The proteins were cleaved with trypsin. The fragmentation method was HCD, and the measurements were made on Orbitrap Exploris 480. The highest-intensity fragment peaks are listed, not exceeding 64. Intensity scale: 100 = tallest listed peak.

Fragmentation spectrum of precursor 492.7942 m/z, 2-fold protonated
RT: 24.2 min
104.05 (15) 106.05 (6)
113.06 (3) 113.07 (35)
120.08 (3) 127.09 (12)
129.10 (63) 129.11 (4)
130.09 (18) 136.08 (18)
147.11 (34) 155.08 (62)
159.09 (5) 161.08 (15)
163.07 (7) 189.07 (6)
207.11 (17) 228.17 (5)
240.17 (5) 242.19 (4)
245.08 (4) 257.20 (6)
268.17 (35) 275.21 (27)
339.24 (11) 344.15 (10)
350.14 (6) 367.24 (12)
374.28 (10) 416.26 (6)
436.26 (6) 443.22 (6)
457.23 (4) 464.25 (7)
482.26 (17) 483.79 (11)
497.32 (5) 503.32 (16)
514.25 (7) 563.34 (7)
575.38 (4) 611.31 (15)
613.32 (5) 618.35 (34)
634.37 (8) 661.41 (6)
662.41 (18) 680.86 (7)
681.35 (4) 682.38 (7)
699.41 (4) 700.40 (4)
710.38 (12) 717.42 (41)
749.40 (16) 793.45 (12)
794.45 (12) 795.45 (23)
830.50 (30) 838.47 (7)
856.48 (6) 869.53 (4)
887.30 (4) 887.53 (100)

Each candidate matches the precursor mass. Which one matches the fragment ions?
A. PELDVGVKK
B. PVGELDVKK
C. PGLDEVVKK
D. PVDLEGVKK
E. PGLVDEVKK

PGLVDEVKK, choice E. b and y ions with a match: 7 for A, 7 for B, 11 for C, 7 for D and 15 for E.

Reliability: high, 99%
Peak labels:
- y8, 887.53
- y1-H2O, 129.10
- b2, 155.08
- y6, 717.42
- b3, 268.17
- y5, 618.35
- y1, 147.11
- y7, 830.50
- y2, 275.21
- y1-NH3, 130.09
- b5, 482.26
- y4, 503.32
- b6, 611.31
- b7, 710.38
- a2, 127.09
- b4, 367.24
- a4, 339.24
- precursor-H2O²⁺, 483.79
- int. VDE, 344.15
- y3, 374.28
- b5-H2O, 464.25
- a7, 682.38
- b8, 838.47
- y2-H2O, 257.20
- int. VDEV, 443.22
- int. VK, 228.17
- a3, 240.17
- y6-NH3, 700.40
- y6-H2O, 699.41
- int. DE, 245.08
- int. LVDE, 457.23